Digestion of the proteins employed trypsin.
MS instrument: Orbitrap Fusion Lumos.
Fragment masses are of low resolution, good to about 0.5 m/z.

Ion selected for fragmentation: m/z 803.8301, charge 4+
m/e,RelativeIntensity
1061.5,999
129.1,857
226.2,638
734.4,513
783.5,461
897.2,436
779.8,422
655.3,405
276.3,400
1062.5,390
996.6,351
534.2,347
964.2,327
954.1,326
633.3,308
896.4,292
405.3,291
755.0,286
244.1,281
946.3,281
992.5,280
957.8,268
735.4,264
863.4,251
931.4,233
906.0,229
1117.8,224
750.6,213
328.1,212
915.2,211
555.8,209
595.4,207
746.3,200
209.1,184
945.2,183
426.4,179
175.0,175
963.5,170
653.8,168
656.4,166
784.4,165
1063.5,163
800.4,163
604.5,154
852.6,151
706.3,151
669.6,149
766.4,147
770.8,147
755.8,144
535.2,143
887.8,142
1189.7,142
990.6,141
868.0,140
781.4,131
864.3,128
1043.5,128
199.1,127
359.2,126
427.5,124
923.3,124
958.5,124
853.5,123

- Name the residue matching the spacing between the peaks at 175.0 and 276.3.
  gap=101.3; residue=threonine (T); residue mass=101.0

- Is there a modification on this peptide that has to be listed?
  Yes: phosphorylation on S9 and phosphorylation on S20.

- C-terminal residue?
  Arginine (R).

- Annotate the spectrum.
  y1 +R at 175.0; y2 +T at 276.3; y3 +E at 405.3; y4 +E at 534.2; y5 +V at 633.3; y6 +T at 734.4; y7 +E at 863.4; y8 +E at 992.5; y26 3+ at 996.6; b2 +KP at 226.2; b4 +SI at 426.4; b7 +GGD at 655.3; b7 2+ at 328.1; b8 +K at 783.5; b17 2+ at 906.0; b18 2+ +D at 963.5; y10-H3PO4 at 1189.7; y15-H3PO4 2+ at 868.0; y17-H3PO4 2+ at 954.1; b2-NH3 at 209.1; b8-NH3 at 766.4; b11-H3PO4 2+ at 555.8; b14-H2O 2+ at 746.3; y14 2+ or b9-H3PO4 at 852.6; y9-H3PO4 or b10-H2O at 1061.5; parent-H3PO4 4+ at 779.8; y4 iso1 at 535.2; b7 iso1 at 656.4; y6 iso1 at 735.4; b8 iso1 at 784.4; y7 iso1 at 864.3

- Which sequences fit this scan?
  1. KPSIGGDKS[Phospho]EEDGEGEDDKS[Phospho]EETVEETR (0.85)
2. KPS[Phospho]IGGDKSEEDGEGEDDKS[Phospho]EETVEETR (0.15)
Positional isomers that this scan does not fully resolve.